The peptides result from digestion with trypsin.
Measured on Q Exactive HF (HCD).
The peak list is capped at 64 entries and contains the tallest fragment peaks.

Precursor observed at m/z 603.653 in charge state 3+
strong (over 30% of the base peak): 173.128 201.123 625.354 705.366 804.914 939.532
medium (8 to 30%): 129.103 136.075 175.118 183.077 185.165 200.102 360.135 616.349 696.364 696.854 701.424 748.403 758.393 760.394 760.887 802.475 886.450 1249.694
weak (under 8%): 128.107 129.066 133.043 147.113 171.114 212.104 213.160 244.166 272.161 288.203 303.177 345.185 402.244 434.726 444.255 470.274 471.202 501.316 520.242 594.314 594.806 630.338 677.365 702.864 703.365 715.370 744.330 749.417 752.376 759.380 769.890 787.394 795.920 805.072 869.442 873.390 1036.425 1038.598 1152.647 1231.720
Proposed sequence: SIAQC(+57.02)PNVHTSIVVQR
Est. probability: 99%
Formula: C76H129N25O24S
Cleavages seen: 13 of 15
From protein: Acetyl-coenzyme A synthetase (acs, A0A9E4PXU1)
Position in protein: 206-221
Stretches of unproven order: S1-I2, S11-I12
Ion assignments: 175.12 (y1), 303.18 (y2), 402.24 (y3), 501.32 (y4), 701.42 (y6), 802.48 (y7), 939.53 (y8), 470.27 (y8++), 1038.60 (y9), 1152.65 (y10), 1249.69 (y11), 625.35 (y11++), 705.37 (y12++), 804.91 (y14++), 201.12 (b2), 272.16 (b3), 616.35 (y11-H2O++), 696.36 (y12-H2O++), 696.85 (y12-NH3++), 760.39 (y13-H2O++), 760.89 (y13-NH3++), 795.92 (y14-H2O++), 173.13 (a2), 244.17 (a3), 185.17 (IV-CO internal), 200.10 (AQ internal), 212.10 (PN internal), 213.16 (IV internal), 360.14 (AQC(+57.02) internal), 471.20 (C(+57.02)PNV internal), 133.04 (Imm-C(cam))